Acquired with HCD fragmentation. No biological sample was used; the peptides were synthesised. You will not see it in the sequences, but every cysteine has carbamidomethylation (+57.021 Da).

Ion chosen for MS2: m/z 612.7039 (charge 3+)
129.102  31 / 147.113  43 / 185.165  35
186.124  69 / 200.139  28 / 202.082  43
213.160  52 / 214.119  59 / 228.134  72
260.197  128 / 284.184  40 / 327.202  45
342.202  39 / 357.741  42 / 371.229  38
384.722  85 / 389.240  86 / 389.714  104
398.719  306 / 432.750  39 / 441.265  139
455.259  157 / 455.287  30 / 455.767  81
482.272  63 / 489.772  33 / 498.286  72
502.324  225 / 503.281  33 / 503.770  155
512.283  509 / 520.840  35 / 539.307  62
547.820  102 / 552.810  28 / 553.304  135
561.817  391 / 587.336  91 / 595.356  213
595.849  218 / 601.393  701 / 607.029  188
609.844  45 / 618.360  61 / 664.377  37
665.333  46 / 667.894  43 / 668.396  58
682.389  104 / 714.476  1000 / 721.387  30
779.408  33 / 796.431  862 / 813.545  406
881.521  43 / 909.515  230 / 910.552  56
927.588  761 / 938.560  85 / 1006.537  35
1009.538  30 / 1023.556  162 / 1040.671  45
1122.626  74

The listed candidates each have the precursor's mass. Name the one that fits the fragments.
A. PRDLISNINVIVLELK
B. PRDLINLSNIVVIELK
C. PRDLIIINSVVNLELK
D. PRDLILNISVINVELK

PRDLISNINVIVLELK, labeled A. Matched fragment ions of the b and y series: 24 for A, 15 for B, 7 for C and 5 for D.

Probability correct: 99%
Ion assignments: y1-H2O at 129.10; y1 at 147.11; int VI-CO at 185.17; int NV-CO at 186.12; int NI-CO at 200.14; int SN at 202.08; int VI at 213.16; int NV at 214.12; int NI at 228.13; y2 at 260.20; int INV at 327.20; int DLI at 342.20; y6++ at 357.74; y3-H2O at 371.23; y3 at 389.24; b7-H2O++ at 389.71; b7++ at 398.72; b8++ at 455.26; y8-H2O++ at 455.29; b4 at 482.27; y4 at 502.32; b9-H2O++ at 503.28; b9-NH3++ at 503.77; b9++ at 512.28; y9++ at 520.84; b10-H2O++ at 552.81; b10-NH3++ at 553.30; b10++ at 561.82; b5 at 595.36; y5 at 601.39; precursor-NH3+++ at 607.03; b11-NH3++ at 609.84; b11++ at 618.36; b6-H2O at 664.38; b12++ at 667.89; b12++ 13C at 668.40; b6 at 682.39; y6 at 714.48; b7-NH3 at 779.41; b7 at 796.43; y7 at 813.55; a8 at 881.52; b8 at 909.52; y8 at 927.59; b9-NH3 at 1006.54; b9 at 1023.56; y9 at 1040.67; b10 at 1122.63